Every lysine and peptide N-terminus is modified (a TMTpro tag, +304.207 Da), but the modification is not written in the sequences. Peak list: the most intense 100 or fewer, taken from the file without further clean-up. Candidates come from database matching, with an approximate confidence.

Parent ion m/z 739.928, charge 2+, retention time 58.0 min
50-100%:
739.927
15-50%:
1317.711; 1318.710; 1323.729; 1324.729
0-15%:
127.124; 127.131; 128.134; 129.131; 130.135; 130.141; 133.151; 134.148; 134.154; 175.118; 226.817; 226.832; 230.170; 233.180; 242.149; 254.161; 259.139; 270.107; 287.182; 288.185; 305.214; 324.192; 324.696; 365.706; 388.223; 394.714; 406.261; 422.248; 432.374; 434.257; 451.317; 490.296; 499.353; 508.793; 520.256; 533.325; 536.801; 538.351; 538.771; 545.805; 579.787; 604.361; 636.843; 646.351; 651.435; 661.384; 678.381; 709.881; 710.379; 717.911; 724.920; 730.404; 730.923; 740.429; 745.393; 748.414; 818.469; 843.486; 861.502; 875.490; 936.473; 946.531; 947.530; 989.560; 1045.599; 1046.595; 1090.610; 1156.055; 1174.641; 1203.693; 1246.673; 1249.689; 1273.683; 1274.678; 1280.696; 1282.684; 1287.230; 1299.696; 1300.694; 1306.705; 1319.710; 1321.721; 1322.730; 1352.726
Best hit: EVAGSIQTLTR, very high
Modifications: only the fixed ones
Molecular formula: C57[13C]7H112N16[15N]2O21
Theoretical neutral mass: 1477.8425 Da
Backbone bonds with an ion: 10 of 10
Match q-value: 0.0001
Measured neutral mass: 1477.841 Da
Residues whose order the peaks leave open: none
Peak assignments:
- 175.118: y1+
- 490.296: y4+
- 818.469: y7+
- 875.490: y8+
- 946.531: y9+
- 1045.599: y10+
- 434.257: b1+
- 533.325: b2+
- 604.361: b3+
- 661.384: b4+
- 748.414: b5+
- 861.502: b6+
- 989.560: b7+
- 1090.610: b8+
- 1203.693: b9+
- 259.139: y2-NH3+
- 730.404: b5-H2O+
- 843.486: b6-H2O+
- 406.261: a1+
- 730.923: prec-H2O++
- 739.927: prec++
- 305.214: tag ion
- 127.124: tag reporter
- 127.131: tag reporter
- 128.134: tag reporter
- 129.131: tag reporter
- 130.135: tag reporter
- 130.141: tag reporter
- 133.151: tag reporter
- 134.148: tag reporter
- 134.154: tag reporter
- 740.429: prec++ isotope
- 947.530: y9+ isotope
- 1046.595: y10+ isotope

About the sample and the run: The peptides come from proteins digested with trypsin. The instrument was Orbitrap Fusion Lumos.